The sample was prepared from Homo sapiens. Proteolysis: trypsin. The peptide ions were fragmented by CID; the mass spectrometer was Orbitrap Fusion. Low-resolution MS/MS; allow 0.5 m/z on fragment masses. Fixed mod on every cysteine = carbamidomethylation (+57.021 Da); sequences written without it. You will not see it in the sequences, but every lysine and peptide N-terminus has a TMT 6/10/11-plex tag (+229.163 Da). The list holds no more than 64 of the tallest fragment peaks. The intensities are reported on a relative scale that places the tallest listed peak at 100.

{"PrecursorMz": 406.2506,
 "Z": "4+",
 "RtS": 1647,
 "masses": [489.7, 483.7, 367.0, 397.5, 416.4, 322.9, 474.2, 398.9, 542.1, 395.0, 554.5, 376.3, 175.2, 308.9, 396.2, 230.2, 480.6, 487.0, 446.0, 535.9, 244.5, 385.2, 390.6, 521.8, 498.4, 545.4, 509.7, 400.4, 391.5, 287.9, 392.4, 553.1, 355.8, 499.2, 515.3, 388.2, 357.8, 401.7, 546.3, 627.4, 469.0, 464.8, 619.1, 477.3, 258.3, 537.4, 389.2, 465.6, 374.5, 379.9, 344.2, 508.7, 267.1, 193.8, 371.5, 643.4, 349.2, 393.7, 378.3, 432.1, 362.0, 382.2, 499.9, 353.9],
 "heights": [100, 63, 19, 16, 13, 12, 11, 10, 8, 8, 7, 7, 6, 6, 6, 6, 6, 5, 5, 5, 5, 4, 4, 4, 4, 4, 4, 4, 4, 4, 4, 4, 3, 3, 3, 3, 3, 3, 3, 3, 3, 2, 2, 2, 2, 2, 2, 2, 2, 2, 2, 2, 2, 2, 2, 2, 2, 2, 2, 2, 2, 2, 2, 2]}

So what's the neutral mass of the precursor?
1620.973 Da = 4 × (m/z − 1.00728).

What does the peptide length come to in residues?
A total of 9 residues.

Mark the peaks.
175.2 = y1+, 367.0 = y4++, 416.4 = y5++, 322.9 = b3++, 483.7 = b8+++, 489.7 = y6++ or b6++

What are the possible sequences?
REEFVSIKR, probability 99%

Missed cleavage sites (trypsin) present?
Missed cleavage count: 2; located after R1 and K8.